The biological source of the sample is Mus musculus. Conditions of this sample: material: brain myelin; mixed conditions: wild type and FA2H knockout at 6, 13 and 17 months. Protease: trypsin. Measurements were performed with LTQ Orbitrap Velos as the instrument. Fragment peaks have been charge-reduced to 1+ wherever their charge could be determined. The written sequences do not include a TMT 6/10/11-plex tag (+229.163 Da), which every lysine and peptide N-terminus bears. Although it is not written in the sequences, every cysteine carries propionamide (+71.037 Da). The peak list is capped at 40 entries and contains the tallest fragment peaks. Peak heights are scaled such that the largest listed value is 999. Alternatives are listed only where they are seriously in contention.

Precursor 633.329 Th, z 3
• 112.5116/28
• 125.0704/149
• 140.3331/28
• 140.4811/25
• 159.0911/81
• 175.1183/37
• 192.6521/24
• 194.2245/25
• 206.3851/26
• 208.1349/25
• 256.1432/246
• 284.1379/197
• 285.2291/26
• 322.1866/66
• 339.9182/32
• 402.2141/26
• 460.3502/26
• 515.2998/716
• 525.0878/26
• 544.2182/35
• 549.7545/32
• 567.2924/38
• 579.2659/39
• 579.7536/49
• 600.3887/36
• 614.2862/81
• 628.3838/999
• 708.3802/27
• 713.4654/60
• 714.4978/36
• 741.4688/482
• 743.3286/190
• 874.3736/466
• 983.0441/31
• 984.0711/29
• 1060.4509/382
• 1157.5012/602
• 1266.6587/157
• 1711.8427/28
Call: AVDLIPWMEYEFR [near certain]
Modified residues: only the fixed ones
Monoisotopic mass: 1896.9647 Da
Bond coverage: 9 of 12
From protein: Contactin-1 (Cntn1, P12960)
Organism: Mus musculus
Measured neutral mass: 1896.965 Da
Residues whose order the peaks leave open: A1-D3, Y10-E11
Fragment matches: {"159.0911": "immonium W", "175.1183": "y1+", "256.1432": "int PW-CO", "284.1379": "int PW", "322.1866": "y2+", "515.2998": "b3+", "544.2182": "int PWME", "600.3887": "a4+", "614.2862": "y4+", "628.3838": "b4+", "741.4688": "b5+", "743.3286": "y5+", "874.3736": "y6+", "1060.4509": "y7+", "1157.5012": "y8+", "1266.6587": "b9-H2O+"}